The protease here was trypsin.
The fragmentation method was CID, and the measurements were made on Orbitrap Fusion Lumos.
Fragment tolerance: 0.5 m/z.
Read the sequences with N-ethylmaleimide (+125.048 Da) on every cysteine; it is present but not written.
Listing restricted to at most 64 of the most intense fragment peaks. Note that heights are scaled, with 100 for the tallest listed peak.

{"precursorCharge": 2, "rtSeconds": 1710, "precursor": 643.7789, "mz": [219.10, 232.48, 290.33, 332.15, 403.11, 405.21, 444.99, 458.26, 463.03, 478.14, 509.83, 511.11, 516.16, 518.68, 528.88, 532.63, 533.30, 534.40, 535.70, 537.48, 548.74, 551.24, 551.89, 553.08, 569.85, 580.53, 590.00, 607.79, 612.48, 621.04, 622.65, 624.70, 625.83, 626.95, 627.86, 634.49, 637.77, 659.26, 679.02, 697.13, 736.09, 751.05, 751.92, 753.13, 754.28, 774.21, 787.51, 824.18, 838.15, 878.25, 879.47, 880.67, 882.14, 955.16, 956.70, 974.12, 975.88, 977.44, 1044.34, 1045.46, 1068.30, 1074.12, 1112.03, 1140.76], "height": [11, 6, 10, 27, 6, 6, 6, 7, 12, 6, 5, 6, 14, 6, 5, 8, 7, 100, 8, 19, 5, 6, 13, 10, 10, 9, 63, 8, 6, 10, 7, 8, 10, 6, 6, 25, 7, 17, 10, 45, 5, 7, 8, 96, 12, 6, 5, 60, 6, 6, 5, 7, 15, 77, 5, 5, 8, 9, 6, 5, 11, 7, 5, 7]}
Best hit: SMIMAYGQDDR (near certain)
Formula: C52H83N15O19S2
Calculated mass: 1285.5431 Da
Mass error: +0.1 ppm
Explained intensity: 62%
Backbone bonds with an ion: 6 of 10
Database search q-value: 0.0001
Observed mass: 1285.543 Da
Peaks accounted for: 219.10 is b(2), 332.15 is b(3), 444.99 is b(4)-18, 463.03 is b(4), 478.14 is y(8)^2, 516.16 is b(5)-18 or y(4)-17, 534.40 is y(9)^2 or b(5), 590.00 is y(5), 634.49 is parent-18^2, 679.02 is b(6)-18, 697.13 is b(6), 753.13 is y(6), 824.18 is y(7), 882.14 is b(8), 955.16 is y(8), 1068.30 is y(9)